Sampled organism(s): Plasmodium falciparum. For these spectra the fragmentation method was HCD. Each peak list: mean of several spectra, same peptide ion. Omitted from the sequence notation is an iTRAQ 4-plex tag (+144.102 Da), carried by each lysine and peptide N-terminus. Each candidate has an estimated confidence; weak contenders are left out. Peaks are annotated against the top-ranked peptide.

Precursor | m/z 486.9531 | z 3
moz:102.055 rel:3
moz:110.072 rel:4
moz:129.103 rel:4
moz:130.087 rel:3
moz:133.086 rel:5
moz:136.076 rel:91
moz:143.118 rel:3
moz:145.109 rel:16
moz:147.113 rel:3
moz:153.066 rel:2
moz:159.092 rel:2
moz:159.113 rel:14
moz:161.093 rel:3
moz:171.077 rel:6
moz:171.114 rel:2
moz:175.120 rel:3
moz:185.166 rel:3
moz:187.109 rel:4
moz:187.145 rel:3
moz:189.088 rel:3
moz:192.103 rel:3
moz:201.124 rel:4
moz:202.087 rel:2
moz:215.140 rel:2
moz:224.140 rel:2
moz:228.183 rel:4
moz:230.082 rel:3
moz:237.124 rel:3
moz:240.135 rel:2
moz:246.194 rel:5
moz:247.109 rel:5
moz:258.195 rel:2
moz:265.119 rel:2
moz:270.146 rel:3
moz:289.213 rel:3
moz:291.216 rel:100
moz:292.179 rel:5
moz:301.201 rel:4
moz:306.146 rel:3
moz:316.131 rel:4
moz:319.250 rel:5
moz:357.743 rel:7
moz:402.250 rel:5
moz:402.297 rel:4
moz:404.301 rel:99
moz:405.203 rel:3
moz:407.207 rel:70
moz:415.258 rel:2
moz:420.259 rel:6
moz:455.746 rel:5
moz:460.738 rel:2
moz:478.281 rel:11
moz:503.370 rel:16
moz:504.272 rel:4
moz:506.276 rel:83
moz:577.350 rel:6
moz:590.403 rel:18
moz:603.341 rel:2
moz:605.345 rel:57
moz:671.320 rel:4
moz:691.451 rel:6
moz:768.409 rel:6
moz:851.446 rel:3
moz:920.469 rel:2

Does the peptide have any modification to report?
Nope.

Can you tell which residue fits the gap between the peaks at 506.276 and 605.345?
Subtraction gives 99.069, which matches the residue mass of valine (V) (99.068).

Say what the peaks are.
291.216 y1; 404.301 y2; 136.076 imm(Y); 506.276 b3; 407.207 b2; 605.345 b4; 590.403 y4; 145.109 intact tag; 503.370 y3; 159.113 internal-SV-CO; 478.281 a3; 691.451 y5; 577.350 a4; 768.409 b5; 171.077 internal-TS-H2O; 292.179 b1; 247.109 internal-YT-H2O; 187.109 internal-SV; 851.446 b6-H2O; 161.093 internal-TS-CO; 189.088 internal-TS; 237.124 internal-YT-CO; 265.119 internal-YT

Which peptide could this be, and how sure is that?
FDVVYTSVLK (secure, 99%)